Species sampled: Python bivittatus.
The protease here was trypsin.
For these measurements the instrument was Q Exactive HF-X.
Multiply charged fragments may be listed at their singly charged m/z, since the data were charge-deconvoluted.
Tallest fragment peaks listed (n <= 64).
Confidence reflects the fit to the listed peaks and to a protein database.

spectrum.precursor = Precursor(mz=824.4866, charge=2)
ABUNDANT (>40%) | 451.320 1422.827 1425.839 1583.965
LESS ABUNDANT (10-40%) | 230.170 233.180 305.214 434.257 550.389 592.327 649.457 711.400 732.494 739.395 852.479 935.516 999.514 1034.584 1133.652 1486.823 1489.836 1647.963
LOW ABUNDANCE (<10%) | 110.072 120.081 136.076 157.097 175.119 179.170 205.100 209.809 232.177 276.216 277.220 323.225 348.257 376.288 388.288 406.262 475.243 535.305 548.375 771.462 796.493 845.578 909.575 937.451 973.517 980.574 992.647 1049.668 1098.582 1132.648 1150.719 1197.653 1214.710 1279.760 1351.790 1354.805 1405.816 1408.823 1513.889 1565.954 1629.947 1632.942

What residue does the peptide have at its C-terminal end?
Residue: lysine (K).

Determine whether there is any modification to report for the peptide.
Yes: a TMTpro tag on the N-terminus, oxidation on M6 and a TMTpro tag on K9.

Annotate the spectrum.
451.320 y1
550.389 y2
649.457 y3
796.493 y4
909.575 y5
1214.710 y8
434.257 b1
535.305 b2
592.327 b3
739.395 b4
852.479 b5
999.514 b6
1098.582 b7
1197.653 b8
732.494 y4-64
845.578 y5-64
992.647 y6-64
1049.668 y7-64
1150.719 y8-64
935.516 b6-64
1034.584 b7-64
1133.652 b8-64
406.262 a1
711.400 a4
1647.963 precursor
120.081 immonium F
305.214 whole tag

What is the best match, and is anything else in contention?
[+304.2071]-ETGFLM[+15.9949]VVK[+304.2071] (0.99)

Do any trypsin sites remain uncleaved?
Missed sites: 0.